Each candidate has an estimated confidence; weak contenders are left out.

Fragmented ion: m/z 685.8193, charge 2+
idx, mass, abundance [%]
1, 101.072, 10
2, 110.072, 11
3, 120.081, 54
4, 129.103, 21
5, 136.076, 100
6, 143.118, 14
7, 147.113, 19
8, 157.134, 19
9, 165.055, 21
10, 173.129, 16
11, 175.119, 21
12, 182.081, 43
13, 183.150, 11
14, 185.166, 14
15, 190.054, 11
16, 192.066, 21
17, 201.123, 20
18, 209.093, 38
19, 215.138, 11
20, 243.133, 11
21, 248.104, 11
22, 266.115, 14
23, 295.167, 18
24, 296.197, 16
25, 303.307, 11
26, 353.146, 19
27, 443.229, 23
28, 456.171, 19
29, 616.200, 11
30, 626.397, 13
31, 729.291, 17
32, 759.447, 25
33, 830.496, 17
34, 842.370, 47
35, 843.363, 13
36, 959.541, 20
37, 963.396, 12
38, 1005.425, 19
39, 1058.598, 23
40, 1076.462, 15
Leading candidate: LPENDC(cam)LYAIY (confident, 98%)
Molecular formula: C62H91N13O20S
Calculated mass: 1369.6224 Da
Mass error: +1.2 ppm
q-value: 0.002
Peak identities: 182.081 [y1 +Y], 295.167 [y2 +I], 729.291 [b6], 842.370 [b7 +L], 1005.425 [b8 +Y], 1076.462 [b9 +A], 183.150 [a2], 456.171 [PEND internal], 616.200 [PENDC(cam) internal], 136.076 [Imm-Y]

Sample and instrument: Digestion enzyme: trypsin. MS/MS fragmentation: HCD.